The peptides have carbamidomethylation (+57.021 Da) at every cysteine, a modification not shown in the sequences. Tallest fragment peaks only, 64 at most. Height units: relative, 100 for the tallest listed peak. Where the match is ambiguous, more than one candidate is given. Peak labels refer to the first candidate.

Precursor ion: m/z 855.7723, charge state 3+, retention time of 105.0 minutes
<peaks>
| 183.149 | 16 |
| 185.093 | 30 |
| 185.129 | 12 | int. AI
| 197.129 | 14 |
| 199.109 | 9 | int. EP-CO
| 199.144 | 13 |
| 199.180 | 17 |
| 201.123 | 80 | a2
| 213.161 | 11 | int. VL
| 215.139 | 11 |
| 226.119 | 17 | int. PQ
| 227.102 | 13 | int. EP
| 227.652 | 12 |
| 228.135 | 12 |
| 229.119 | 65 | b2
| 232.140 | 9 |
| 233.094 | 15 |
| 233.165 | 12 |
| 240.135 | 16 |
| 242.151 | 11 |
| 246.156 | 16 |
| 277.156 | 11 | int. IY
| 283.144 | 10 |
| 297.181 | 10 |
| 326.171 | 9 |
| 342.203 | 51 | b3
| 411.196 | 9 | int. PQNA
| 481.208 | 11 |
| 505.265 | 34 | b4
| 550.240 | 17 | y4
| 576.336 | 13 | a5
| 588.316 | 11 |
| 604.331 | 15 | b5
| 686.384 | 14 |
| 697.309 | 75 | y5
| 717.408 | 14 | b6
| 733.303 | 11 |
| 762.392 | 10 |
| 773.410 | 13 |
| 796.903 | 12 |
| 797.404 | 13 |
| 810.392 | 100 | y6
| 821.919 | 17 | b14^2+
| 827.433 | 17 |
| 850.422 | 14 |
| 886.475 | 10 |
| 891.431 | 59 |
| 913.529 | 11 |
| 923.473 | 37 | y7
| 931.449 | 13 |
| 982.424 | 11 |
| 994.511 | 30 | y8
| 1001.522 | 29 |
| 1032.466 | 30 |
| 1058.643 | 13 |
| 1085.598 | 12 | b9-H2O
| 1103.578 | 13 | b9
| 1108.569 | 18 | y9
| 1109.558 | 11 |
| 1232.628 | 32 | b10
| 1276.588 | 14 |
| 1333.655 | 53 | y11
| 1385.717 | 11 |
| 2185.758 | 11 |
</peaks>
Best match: N(deam)LIYVLEKEEPQNAIIFCNTR (98%)
Modifications: deamidation on N1
Elemental formula: C114H181N29O36S
Monoisotopic mass: 2564.2945 Da
Matched intensity: 56%
Bonds covered: 13 of 20
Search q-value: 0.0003
Protein match: ATP-dependent helicase, DEAD/DEAH-box family (dedA, Q1D015)
Location: 258-278
Species: Myxococcus xanthus
Observed mass: 2564.295 Da

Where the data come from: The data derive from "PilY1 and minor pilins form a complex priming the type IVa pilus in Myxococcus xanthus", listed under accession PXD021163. Biological source: Myxococcus xanthus DK 1622. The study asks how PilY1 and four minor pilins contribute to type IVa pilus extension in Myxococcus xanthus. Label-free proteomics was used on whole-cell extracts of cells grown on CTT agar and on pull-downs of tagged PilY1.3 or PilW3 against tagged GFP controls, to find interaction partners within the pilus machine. The sample: strain: DK1622 derivative. Protease: trypsin. Mass spectrometer used: Q Exactive.